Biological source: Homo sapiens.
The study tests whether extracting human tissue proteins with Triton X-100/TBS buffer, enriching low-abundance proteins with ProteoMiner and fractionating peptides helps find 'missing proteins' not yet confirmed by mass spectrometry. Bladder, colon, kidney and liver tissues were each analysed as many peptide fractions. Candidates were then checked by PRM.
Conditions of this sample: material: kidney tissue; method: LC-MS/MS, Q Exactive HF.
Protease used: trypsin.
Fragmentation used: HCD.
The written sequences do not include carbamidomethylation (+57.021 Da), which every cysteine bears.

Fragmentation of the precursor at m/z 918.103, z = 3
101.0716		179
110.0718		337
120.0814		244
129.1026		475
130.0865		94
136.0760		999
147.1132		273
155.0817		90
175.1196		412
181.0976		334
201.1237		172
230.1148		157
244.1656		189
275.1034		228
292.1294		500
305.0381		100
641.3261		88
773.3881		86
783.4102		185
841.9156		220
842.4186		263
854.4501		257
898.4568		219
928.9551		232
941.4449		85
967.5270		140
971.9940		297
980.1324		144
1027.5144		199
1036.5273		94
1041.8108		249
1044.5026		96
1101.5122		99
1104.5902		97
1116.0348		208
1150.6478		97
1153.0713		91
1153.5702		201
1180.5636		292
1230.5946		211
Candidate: YQTQCQFLSEGYAAHLAALEASHR isolated at M+1 (confidence 90%)
Modifications: only the fixed ones; Molecular formula: C120H179N35O38S; Bonds covered: 10 of 23; Protein: Membrane-associated phosphatidylinositol transfer protein 3 (PITPNM3, Q9BZ71); Position in protein: 868-891; Neutral mass: 2751.287 Da (M+1 peak)
Annotation:
101.0716		179 [immonium Q]
110.0718		337 [immonium H]
120.0814		244 [immonium F]
129.1026		475 [?]
130.0865		94 [?]
136.0760		999 [immonium Y]
147.1132		273 [?]
155.0817		90 [?]
175.1196		412 [y1]
181.0976		334 [?]
201.1237		172 [int(LS)]
230.1148		157 [int(QT)]
244.1656		189 [?]
275.1034		228 [b2-NH3]
292.1294		500 [b2]
305.0381		100 [?]
641.3261		88 [?]
773.3881		86 [?]
783.4102		185 [y7]
841.9156		220 [y16^2]
842.4186		263 [y16^2+i]
854.4501		257 [y8]
898.4568		219 [y17^2]
928.9551		232 [?]
941.4449		85 [?]
967.5270		140 [y9]
971.9940		297 [y18^2]
980.1324		144 [?]
1027.5144		199 [y19-NH3^2]
1036.5273		94 [?]
1041.8108		249 [?]
1044.5026		96 [?]
1101.5122		99 [?]
1104.5902		97 [y10]
1116.0348		208 [y20^2]
1150.6478		97 [?]
1153.0713		91 [?]
1153.5702		201 [?]
1180.5636		292 [?]
1230.5946		211 [y22^2]